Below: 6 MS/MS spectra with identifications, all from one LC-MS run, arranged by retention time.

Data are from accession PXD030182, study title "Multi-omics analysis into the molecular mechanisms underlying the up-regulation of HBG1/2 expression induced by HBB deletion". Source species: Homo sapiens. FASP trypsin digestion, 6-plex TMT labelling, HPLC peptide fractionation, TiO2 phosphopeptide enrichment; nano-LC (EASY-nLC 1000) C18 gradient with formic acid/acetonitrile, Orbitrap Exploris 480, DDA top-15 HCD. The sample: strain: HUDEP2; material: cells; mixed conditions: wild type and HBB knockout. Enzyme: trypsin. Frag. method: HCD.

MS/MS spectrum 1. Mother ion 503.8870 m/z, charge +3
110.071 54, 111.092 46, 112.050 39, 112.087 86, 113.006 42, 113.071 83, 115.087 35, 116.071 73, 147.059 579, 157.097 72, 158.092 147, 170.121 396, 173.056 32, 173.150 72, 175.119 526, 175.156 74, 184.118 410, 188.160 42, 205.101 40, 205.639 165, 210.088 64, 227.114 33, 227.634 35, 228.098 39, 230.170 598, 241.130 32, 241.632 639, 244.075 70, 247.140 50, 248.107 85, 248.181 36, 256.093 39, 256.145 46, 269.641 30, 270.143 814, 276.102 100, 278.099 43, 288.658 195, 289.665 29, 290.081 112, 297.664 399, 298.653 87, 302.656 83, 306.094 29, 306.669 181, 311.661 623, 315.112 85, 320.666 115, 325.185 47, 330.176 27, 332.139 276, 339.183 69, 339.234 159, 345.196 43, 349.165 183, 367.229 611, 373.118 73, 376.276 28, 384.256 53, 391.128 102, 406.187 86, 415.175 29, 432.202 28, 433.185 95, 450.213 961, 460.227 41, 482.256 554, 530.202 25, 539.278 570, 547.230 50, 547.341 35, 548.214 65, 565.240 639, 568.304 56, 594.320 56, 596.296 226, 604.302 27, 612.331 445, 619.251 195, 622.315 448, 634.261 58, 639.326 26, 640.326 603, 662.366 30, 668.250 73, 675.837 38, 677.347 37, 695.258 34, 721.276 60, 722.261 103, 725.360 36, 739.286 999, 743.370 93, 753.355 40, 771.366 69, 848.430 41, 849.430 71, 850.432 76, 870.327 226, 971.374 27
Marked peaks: 175.119 y1 +R; 349.165 y2 +C[+71.0371]; 450.213 y3 +T; 565.240 y4 +D; 739.286 y5 +C[+71.0371]; 870.327 y6 +M; 971.374 y7 +T; 367.229 b1 +[+229.1629]-H; 184.118 b1++; 482.256 b2 +D; 241.632 b2++; 539.278 b3 +G; 270.143 b3++; 640.326 b4 +T; 320.666 b4++; 771.366 b5 +M; 158.092 y1-NH3; 332.139 y2-NH3; 432.202 y3-H2O; 433.185 y3-NH3; 547.230 y4-H2O; 548.214 y4-NH3; 721.276 y5-H2O; 722.261 y5-NH3; 622.315 b4-H2O; 311.661 b4-H2O++; 753.355 b5-H2O; 339.234 a1; 612.331 a4; 743.370 a5; 173.056 internal-DG; 248.107 internal-TC[+71.0371]-CO; 276.102 internal-TC[+71.0371]; 278.099 internal-MC[+71.0371]-CO; 290.081 internal-C[+71.0371]D; 306.094 internal-MC[+71.0371]; 373.118 internal-C[+71.0371]DT-H2O; 391.128 internal-C[+71.0371]DT; 110.071 imm. H; 112.087 imm. R-NH3; 230.170 whole tag
Peptide candidates:
1) [+229.1629]-HDGTMC[+71.0371]DTC[+71.0371]R, highly likely

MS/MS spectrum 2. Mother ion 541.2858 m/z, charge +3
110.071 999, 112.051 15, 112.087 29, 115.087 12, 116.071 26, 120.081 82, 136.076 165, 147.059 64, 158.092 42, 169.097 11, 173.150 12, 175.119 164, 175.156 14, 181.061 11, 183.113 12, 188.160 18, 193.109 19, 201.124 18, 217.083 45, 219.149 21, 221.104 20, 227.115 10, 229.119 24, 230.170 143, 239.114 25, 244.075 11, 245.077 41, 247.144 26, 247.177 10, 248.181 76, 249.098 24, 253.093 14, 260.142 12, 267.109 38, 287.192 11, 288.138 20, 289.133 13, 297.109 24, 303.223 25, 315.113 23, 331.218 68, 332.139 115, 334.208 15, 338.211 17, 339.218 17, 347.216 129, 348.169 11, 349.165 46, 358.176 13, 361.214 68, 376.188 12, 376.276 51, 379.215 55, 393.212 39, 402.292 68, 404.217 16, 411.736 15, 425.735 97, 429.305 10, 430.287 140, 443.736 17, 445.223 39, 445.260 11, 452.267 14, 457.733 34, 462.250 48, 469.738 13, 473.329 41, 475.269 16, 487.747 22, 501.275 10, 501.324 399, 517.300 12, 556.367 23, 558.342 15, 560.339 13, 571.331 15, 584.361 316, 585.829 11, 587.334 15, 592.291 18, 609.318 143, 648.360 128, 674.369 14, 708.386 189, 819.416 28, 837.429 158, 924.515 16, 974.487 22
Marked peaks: 175.119 y1 +R; 349.165 y2 +C[+71.0371]; 462.250 y3 +L; 609.318 y4 +F; 708.386 y5 +V; 837.429 y6 +E; 974.487 y7 +H; 487.747 y7++; 331.218 b1 +[+229.1629]-T; 430.287 b2 +V; 501.324 b3 +A; 648.360 b4 +M[+15.9949]; 393.212 b5++ +H; 457.733 b6++ +E; 158.092 y1-NH3; 332.139 y2-NH3; 445.223 y3-NH3; 592.291 y4-NH3; 819.416 y6-H2O; 584.361 b4-CH4SO; 303.223 a1; 402.292 a2; 473.329 a3; 201.124 internal-EV-CO; 219.149 internal-VF-CO; 229.119 internal-EV; 239.114 internal-HE-CO; 247.144 internal-VF; 249.098 internal-HE-H2O; 260.142 internal-LC[+71.0371]-CO; 267.109 internal-HE; 288.138 internal-LC[+71.0371]; 358.176 internal-EVF-H2O; 376.188 internal-EVF; 110.071 imm. H; 112.087 imm. R-NH3; 120.081 imm. F; 230.170 whole tag
Peptide candidates:
1) [+229.1629]-TVAM[+15.9949]HEVFLC[+71.0371]R, highly likely

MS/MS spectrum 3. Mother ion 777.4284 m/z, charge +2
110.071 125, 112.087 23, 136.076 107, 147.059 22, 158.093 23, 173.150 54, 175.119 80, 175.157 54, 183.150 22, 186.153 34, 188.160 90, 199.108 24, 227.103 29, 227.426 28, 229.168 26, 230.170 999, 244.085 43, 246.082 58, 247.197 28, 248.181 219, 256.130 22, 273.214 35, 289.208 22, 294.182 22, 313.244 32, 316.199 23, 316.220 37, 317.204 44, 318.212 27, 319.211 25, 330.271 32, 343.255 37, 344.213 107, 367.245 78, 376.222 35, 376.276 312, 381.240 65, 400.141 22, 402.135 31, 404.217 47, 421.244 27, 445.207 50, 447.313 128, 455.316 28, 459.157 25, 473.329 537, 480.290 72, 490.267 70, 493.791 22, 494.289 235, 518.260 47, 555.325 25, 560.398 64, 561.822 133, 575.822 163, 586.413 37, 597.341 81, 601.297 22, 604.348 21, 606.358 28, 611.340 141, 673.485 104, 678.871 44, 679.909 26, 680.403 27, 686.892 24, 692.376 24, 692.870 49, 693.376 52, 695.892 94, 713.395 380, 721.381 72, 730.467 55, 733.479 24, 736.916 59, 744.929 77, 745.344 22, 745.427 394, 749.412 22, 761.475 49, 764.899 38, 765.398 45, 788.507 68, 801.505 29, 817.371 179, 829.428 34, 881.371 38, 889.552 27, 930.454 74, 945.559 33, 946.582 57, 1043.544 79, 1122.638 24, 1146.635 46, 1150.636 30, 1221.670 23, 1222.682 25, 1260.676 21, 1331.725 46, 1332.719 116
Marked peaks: 376.276 y1 +K[+229.1629]; 447.313 y2 +A; 560.398 y3 +L; 673.485 y4 +L; 788.507 y5 +D; 889.552 y6 +T; 344.213 b1 +[+229.1629]-N; 518.260 b2 +C[+71.0371]; 881.371 b5 +M[+15.9949]TD; 1146.635 y8-CH4SO; 601.297 b3-CH4SO; 817.371 b5-CH4SO; 930.454 b6-CH4SO; 1043.544 b7-CH4SO; 316.220 a1; 490.267 a2; 745.427 precursor-CH4SO++; 230.170 whole tag
Peptide candidates:
1) [+229.1629]-NC[+71.0371]M[+15.9949]TDLLAK[+229.1629], highly likely

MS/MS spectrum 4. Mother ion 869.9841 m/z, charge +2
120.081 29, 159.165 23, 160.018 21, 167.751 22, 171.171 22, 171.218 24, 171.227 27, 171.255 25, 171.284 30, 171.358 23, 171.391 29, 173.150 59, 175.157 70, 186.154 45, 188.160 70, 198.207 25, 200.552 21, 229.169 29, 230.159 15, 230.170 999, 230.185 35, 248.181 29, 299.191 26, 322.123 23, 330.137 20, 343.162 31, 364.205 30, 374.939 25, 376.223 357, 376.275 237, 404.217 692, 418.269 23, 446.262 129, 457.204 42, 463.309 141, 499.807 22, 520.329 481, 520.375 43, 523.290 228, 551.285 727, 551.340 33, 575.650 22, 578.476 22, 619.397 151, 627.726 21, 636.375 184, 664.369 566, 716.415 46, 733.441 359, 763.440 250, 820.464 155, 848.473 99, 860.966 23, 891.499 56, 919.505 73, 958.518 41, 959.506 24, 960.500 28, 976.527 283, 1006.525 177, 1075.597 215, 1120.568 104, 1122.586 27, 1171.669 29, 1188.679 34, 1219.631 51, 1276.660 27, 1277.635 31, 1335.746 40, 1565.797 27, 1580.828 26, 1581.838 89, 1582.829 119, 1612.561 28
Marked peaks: 376.275 y1 +K[+229.1629]; 463.309 y2 +S; 520.329 y3 +G; 619.397 y4 +V; 733.441 y5 +N; 848.473 y6 +D; 919.505 y7 +A; 976.527 y8 +G; 1075.597 y9 +V; 1188.679 y10 +I; 1335.746 y11 +F; 404.217 b1 +[+229.1629]-C[+71.0371]; 551.285 b2 +F; 664.369 b3 +I; 763.440 b4 +V; 820.464 b5 +G; 891.499 b6 +A; 1006.525 b7 +D; 1120.568 b8 +N; 1219.631 b9 +V; 1276.660 b10 +G; 716.415 y5-NH3; 958.518 y8-H2O; 959.506 y8-NH3; 376.223 a1; 523.290 a2; 636.375 a3; 343.162 internal-VGAD; 120.081 imm. F; 230.170 whole tag
Peptide candidates:
1) [+229.1629]-C[+71.0371]FIVGADNVGSK[+229.1629], highly likely

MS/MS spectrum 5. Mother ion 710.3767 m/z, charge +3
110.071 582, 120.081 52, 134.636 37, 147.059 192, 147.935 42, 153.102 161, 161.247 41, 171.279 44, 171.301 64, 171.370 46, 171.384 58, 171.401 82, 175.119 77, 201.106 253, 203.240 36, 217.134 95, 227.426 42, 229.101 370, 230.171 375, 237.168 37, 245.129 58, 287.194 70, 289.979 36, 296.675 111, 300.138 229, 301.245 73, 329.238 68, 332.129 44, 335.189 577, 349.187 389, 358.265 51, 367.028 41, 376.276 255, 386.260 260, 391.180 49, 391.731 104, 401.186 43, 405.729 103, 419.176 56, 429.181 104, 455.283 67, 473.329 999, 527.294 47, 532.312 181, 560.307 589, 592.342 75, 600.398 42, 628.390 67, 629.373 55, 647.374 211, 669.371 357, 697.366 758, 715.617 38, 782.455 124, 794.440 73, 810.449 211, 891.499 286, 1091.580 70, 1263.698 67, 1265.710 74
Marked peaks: 376.276 y1 +K[+229.1629]; 473.329 y2 +P; 237.168 y2++; 647.374 y3 +C[+71.0371]; 794.440 y4 +F; 891.499 y5 +P; 1091.580 y7 +AE; 287.194 b1 +[+229.1629]-G; 386.260 b2 +V; 560.307 b3 +C[+71.0371]; 697.366 b4 +H; 349.187 b4++; 810.449 b5 +I; 405.729 b5++; 358.265 a2; 532.312 a3; 669.371 a4; 782.455 a5; 201.106 internal-PM-CO; 217.134 internal-PF-CO; 229.101 internal-PM; 245.129 internal-PF; 300.138 internal-PMA; 332.129 internal-MAE; 419.176 internal-PFC[+71.0371]; 429.181 internal-PMAE; 110.071 imm. H; 120.081 imm. F; 230.171 whole tag
Peptide candidates:
1) [+229.1629]-GVC[+71.0371]HIPMAEPFC[+71.0371]PK[+229.1629], highly likely

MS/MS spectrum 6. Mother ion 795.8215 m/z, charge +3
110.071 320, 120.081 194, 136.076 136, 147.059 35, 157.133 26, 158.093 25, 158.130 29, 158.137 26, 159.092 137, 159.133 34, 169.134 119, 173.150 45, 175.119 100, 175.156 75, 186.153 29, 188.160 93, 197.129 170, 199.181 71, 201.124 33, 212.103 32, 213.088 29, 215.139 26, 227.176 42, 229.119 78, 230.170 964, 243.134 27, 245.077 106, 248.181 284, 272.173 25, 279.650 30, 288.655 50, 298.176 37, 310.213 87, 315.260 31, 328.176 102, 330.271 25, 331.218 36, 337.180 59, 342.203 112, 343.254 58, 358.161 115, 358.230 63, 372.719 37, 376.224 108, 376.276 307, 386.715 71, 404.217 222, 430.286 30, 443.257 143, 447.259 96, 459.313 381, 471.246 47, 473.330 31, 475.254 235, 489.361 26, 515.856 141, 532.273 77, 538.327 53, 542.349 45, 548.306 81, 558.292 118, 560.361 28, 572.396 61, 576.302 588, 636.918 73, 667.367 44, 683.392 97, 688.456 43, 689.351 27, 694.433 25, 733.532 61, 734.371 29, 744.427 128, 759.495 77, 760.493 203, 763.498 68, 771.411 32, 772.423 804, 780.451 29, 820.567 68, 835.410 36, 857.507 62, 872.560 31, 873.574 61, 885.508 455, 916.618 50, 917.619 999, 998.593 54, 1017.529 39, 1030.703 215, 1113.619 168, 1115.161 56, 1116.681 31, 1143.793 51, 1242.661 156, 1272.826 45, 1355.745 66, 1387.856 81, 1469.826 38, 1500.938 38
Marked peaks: 376.276 y1 +K[+229.1629]; 733.532 y2 +K[+229.1629]; 820.567 y3 +S; 917.619 y4 +P; 459.313 y4++; 1030.703 y5 +L; 515.856 y5++; 1143.793 y6 +I; 572.396 y6++; 1272.826 y7 +E; 636.918 y7++; 1387.856 y8 +D; 694.433 y8++; 1500.938 y9 +I; 404.217 b1 +[+229.1629]-C[+71.0371]; 475.254 b2 +A; 576.302 b3 +T; 772.423 b5 +PV; 885.508 b6 +I; 998.593 b7 +I; 1113.619 b8 +D; 1242.661 b9 +E; 1355.745 b10 +I; 558.292 b3-H2O; 376.224 a1; 447.259 a2; 548.306 a3; 744.427 a5; 857.507 a6; 169.134 internal-PV-CO; 197.129 internal-PV; 199.181 internal-II-CO; 201.124 internal-ID-CO; 215.139 internal-EI-CO; 227.176 internal-II; 229.119 internal-ID; 243.134 internal-EI; 245.077 internal-DE; 298.176 internal-TPV; 310.213 internal-PVI; 342.203 internal-IID; 358.161 internal-IDE; 471.246 internal-IIDE; 538.327 internal-PVIID; 542.349 internal-PSK[+229.1629]; 667.367 internal-PVIIDE; 230.170 whole tag
Peptide candidates:
1) [+229.1629]-C[+71.0371]ATPVIIDEILPSK[+229.1629]K[+229.1629], highly likely